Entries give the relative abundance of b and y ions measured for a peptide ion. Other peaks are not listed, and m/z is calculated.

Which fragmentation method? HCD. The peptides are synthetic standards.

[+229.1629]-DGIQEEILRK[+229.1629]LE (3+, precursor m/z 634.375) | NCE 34
{148.060, 30} y1,
{261.145, 40} y2,
{345.197, 480} b1,
{387.755, 40} y4^2+,
{402.219, 130} b2,
{444.297, 70} y5^2+,
{500.839, 979} y6^2+,
{515.303, 430} b3,
{565.361, 999} y7^2+,
{618.402, 400} y3,
{629.882, 80} y8^2+,
{642.361, 210} b9^2+,
{643.361, 440} b4,
{693.911, 110} y9^2+,
{750.453, 60} y10^2+,
{772.404, 529} b5,
{778.964, 799} y11^2+,
{901.446, 659} b6,
{1014.531, 170} b7

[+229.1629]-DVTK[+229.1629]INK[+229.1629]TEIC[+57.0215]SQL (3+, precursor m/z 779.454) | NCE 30
{132.102, 121} y1,
{260.160, 121} y2,
{345.197, 726} b1,
{347.193, 91} y3,
{444.266, 151} b2,
{451.789, 303} b4^2+,
{507.223, 151} y4,
{508.331, 272} b5^2+,
{743.982, 242} b7^2+,
{794.505, 151} b8^2+,
{859.027, 999} b9^2+,
{915.569, 635} b10^2+,
{947.048, 151} y12^2+,
{995.584, 393} b11^2+,
{996.582, 333} y13^2+,
{1039.100, 182} b12^2+

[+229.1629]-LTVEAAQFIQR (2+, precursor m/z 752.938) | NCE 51
{175.119, 899} y1,
{303.178, 170} y2,
{343.254, 849} b1,
{416.262, 50} y3,
{444.302, 729} b2,
{543.370, 430} b3,
{563.330, 50} y4,
{672.413, 999} b4,
{691.389, 20} y5,
{743.450, 559} b5,
{762.426, 20} y6,
{814.487, 180} b6,
{833.463, 50} y7,
{942.546, 40} b7,
{962.505, 10} y8,
{1061.574, 10} y9,
{1162.621, 10} y10

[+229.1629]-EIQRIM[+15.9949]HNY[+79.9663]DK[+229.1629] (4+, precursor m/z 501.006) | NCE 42
{359.213, 400} b1,
{376.276, 999} y1,
{378.732, 699} b4^2+,
{385.216, 20} b7^3+,
{423.231, 40} b8^3+,
{424.691, 30} y4^2+,
{435.274, 250} b5^2+,
{472.297, 260} b2,
{491.303, 659} y2,
{493.221, 90} y5^2+,
{508.792, 210} b6^2+,
{577.321, 90} b7^2+,
{600.355, 110} b3,
{634.343, 40} b8^2+,
{734.332, 200} y3,
{756.457, 20} b4,
{848.375, 80} y4

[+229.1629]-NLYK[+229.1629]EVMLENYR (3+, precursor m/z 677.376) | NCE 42
{175.119, 999} y1,
{338.182, 210} y2,
{344.213, 869} b1,
{452.225, 480} y3,
{457.297, 360} b2,
{489.313, 280} b4^2+,
{553.834, 959} b5^2+,
{581.268, 120} y4,
{603.368, 579} b6^2+,
{620.361, 230} b3,
{668.889, 599} b7^2+,
{694.352, 140} y5,
{705.884, 130} y9^2+,
{725.431, 140} b8^2+,
{787.416, 80} y10^2+,
{789.952, 150} b9^2+,
{825.392, 220} y6,
{843.958, 60} y11^2+,
{846.973, 100} b10^2+,
{924.461, 280} y7,
{928.505, 80} b11^2+,
{1053.503, 130} y8

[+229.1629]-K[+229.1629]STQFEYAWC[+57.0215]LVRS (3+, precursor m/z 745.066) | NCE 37
{106.050, 30} y1,
{262.151, 80} y2,
{294.218, 140} b1^2+,
{337.734, 120} b2^2+,
{361.219, 110} y3,
{388.258, 220} b3^2+,
{452.287, 739} b4^2+,
{474.303, 120} y4,
{525.821, 330} b5^2+,
{587.428, 150} b1,
{590.342, 999} b6^2+,
{634.334, 210} y5,
{671.874, 529} b7^2+,
{707.393, 729} b8^2+,
{775.508, 40} b3,
{800.432, 90} b9^2+,
{820.413, 280} y6,
{880.448, 110} b10^2+,
{891.451, 290} y7,
{903.566, 60} b4,
{986.524, 30} b12^2+,
{1054.514, 310} y8,
{1179.677, 60} b6,
{1183.556, 160} y9,
{1330.625, 120} y10,
{1342.741, 30} b7,
{1458.683, 50} y11,
{1646.763, 40} y13

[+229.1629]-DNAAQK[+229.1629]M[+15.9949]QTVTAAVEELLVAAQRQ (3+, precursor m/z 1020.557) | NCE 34
{147.076, 99} y1,
{303.178, 210} y2,
{345.197, 801} b1,
{431.236, 395} y3,
{459.240, 296} b2,
{502.273, 641} y4,
{530.277, 259} b3,
{543.819, 789} b6^2+,
{573.310, 999} y5,
{601.314, 395} b4,
{617.337, 210} b7^2+,
{672.379, 629} y6,
{681.366, 333} b8^2+,
{699.391, 148} y13^2+,
{729.373, 358} b5,
{731.890, 579} b9^2+,
{749.915, 370} y14^2+,
{781.424, 567} b10^2+,
{785.463, 629} y7,
{799.449, 86} y15^2+,
{831.948, 419} b11^2+,
{867.466, 518} b12^2+,
{898.547, 542} y8,
{902.985, 801} b13^2+,
{952.519, 308} b14^2+,
{1017.041, 308} b15^2+,
{1027.589, 592} y9,
{1081.562, 469} b16^2+,
{1138.104, 197} b17^2+,
{1156.632, 679} y10,
{1166.149, 49} y19^2+,
{1194.646, 99} b18^2+,
{1255.700, 469} y11,
{1326.738, 691} y12,
{1358.237, 49} y23^2+,
{1397.775, 456} y13,
{1498.822, 617} y14,
{1597.891, 222} y15,
{1698.938, 148} y16,
{1826.997, 74} y17

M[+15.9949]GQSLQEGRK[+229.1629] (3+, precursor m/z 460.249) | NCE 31
{205.064, 70} b2,
{295.203, 200} y3^2+,
{333.123, 50} b3,
{359.724, 120} y4^2+,
{376.276, 110} y1,
{423.753, 310} y5^2+,
{480.295, 270} y6^2+,
{523.811, 999} y7^2+,
{587.841, 320} y8^2+,
{616.351, 549} y9^2+

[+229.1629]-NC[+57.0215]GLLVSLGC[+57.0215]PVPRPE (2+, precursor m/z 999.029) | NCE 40
{148.060, 20} y1,
{245.113, 929} y2,
{344.213, 579} b1,
{401.214, 20} y3,
{498.267, 420} y4,
{504.244, 310} b2,
{561.265, 649} b3,
{597.336, 20} y5,
{674.349, 999} b4,
{694.388, 290} y6,
{787.433, 819} b5,
{854.419, 70} y7,
{876.976, 30} b14^2+,
{886.502, 420} b6,
{911.440, 190} y8,
{973.534, 240} b7,
{1024.524, 110} y9,
{1086.618, 50} b8,
{1111.556, 300} y10,
{1143.639, 110} b9,
{1210.625, 200} y11,
{1303.670, 70} b10,
{1323.709, 160} y12,
{1436.793, 50} y13,
{1493.814, 90} y14,
{1653.845, 50} y15

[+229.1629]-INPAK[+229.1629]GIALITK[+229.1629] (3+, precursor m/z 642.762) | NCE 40
{343.254, 769} b1,
{376.276, 569} y1,
{457.297, 899} b2,
{477.323, 919} y2,
{491.826, 280} b5^2+,
{520.337, 619} b6^2+,
{554.350, 80} b3,
{576.879, 639} b7^2+,
{590.407, 719} y3,
{612.397, 999} b8^2+,
{625.387, 180} b4,
{651.450, 160} y8^2+,
{668.939, 679} b9^2+,
{686.968, 90} y9^2+,
{703.492, 480} y4,
{725.482, 280} b10^2+,
{735.495, 779} y10^2+,
{774.529, 659} y5,
{776.005, 70} b11^2+,
{792.516, 589} y11^2+,
{887.613, 200} y6,
{944.634, 559} y7,
{982.645, 60} b5,
{1039.666, 80} b6,
{1152.750, 80} b7,
{1223.788, 90} b8,
{1301.892, 60} y8,
{1336.872, 60} b9,
{1449.956, 20} b10

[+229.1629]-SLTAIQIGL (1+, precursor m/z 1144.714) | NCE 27
{317.202, 40} b1,
{430.286, 100} b2,
{531.334, 180} b3,
{602.371, 420} b4,
{715.455, 799} b5,
{843.514, 949} b6,
{956.598, 999} b7,
{1013.619, 220} b8

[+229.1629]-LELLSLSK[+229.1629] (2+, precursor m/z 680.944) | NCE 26
{343.254, 599} b1,
{376.276, 400} y1,
{463.308, 799} y2,
{472.297, 799} b2,
{576.392, 400} y3,
{585.381, 599} b3,
{663.424, 999} y4,
{698.465, 799} b4,
{776.508, 599} y5,
{785.497, 400} b5,
{889.592, 400} y6,
{898.581, 400} b6,
{985.613, 400} b7,
{1018.635, 799} y7

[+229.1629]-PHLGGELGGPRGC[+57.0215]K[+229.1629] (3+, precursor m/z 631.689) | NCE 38
{346.208, 140} b5^2+,
{376.276, 519} y1,
{410.729, 410} b6^2+,
{452.255, 120} y6^2+,
{464.282, 759} b2,
{495.782, 110} b8^2+,
{536.306, 180} y2,
{537.308, 679} y8^2+,
{577.366, 340} b3,
{593.328, 519} y3,
{630.340, 100} y10^2+,
{650.870, 100} b11^2+,
{658.851, 999} y11^2+,
{691.409, 100} b5,
{715.393, 599} y12^2+,
{759.396, 80} b13^2+,
{783.922, 599} y13^2+,
{820.451, 410} b6,
{933.536, 90} b7,
{960.525, 100} y7,
{990.557, 100} b8,
{1047.578, 130} b9,
{1316.694, 190} y11